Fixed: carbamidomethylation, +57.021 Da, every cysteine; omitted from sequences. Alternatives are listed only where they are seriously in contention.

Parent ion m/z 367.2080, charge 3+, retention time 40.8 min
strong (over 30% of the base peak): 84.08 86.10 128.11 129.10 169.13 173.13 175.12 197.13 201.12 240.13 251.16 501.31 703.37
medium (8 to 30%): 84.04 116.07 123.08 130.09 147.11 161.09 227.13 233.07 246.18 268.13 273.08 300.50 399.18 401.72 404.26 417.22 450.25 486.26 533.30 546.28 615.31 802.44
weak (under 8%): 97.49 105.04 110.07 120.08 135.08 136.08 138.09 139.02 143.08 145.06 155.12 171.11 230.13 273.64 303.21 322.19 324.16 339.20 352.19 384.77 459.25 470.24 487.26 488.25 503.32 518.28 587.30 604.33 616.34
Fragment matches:
175.12	y1+ +R
303.21	y2+ +K
404.26	y3+ +T
501.31	y4+ +P
251.16	y4++
616.34	y5+ +D
703.37	y6+ +S
352.19	y6++
802.44	y7+ +V
401.72	y7++
450.25	y8++ +P
300.50	y8+++
201.12	b2+ +VT
173.13	a2+
399.18	int PVSD
84.08	imm. K-NH3
Match: VTPVSDPTKR
ID confidence: confident, 99%
Other possibilities: none in contention
Mods: none
Calculated mass: 1098.6033 Da
Intensity explained: 42%
Bonds covered: 8 of 9
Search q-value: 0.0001
Source protein: Ig-like domain-containing protein (LOC715954, A0A1D5RDA7)
Protein's organism: Macaca mulatta
Neutral mass: 1098.602 Da
Probable co-eluting peptide: TRIDEANQR/3 at m/z 368.19, with y3+ 417.22, b4+ 486.26, y4+ 488.25, b5+ 615.31

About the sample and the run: Species listed for the study: Macaca mulatta and Rattus norvegicus. The sample: material: dorsolateral prefrontal cortex; time: 7 years of age; age group: young; extract: heat-stable fraction, total lysate (unenriched). Enzymatic digestion was performed using trypsin. Measured on Q Exactive.